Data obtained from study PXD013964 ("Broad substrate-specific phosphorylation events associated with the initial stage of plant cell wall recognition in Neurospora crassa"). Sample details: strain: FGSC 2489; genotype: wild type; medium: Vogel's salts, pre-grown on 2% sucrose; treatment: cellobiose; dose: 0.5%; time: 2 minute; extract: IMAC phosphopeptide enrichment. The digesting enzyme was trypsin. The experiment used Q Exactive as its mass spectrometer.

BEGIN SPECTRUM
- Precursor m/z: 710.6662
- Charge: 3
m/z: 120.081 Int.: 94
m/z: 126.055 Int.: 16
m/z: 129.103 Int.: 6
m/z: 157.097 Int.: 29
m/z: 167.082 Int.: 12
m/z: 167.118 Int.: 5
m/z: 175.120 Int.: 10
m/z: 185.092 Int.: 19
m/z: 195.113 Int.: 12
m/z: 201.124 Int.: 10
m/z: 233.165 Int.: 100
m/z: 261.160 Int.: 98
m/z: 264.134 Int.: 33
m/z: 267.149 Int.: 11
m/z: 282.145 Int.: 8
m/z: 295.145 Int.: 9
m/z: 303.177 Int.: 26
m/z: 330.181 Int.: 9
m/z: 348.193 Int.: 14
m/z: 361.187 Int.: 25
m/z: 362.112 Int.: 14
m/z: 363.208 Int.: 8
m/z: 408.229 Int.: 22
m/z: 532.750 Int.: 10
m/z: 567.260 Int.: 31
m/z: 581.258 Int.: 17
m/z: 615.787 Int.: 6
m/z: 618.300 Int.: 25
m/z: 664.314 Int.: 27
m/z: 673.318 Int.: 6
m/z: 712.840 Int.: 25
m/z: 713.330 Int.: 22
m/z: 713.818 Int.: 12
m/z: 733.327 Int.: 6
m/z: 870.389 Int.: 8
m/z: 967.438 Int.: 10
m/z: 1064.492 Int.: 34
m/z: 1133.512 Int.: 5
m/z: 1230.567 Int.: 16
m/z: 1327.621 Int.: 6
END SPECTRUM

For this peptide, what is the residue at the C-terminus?
R (arginine).

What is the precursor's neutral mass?
2128.977 Da, where the mass equals 3 times (m/z − 1.00728).

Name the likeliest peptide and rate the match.
LFFISPPPS(ph)PPHDWEQR [99%]

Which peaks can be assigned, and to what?
y1: 175.120
y2: 303.177
y4: 618.300
y5: 733.327
y6: 870.389
y7: 967.438
y8: 1064.492
y8++: 532.750
b2: 261.160
b3: 408.229
y9-H3PO4: 1133.512
y9-H3PO4++: 567.260
y10-H3PO4: 1230.567
y10-H3PO4++: 615.787
y11-H3PO4: 1327.621
y11-H3PO4++: 664.314
y12-H3PO4++: 712.840
a2: 233.165
int(SP-CO): 157.097
int(SP-H2O): 167.082
int(PP-CO): 167.118
int(SP): 185.092
int(PP): 195.113
int(IS): 201.124
int(SPP-H2O): 264.134
int(FF-CO): 267.149
int(SPP): 282.145
int(FF): 295.145
int(FIS-H2O): 330.181
int(FIS): 348.193
int(PPS(ph)): 362.112
Imm-F: 120.081

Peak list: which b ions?
b2 and b3.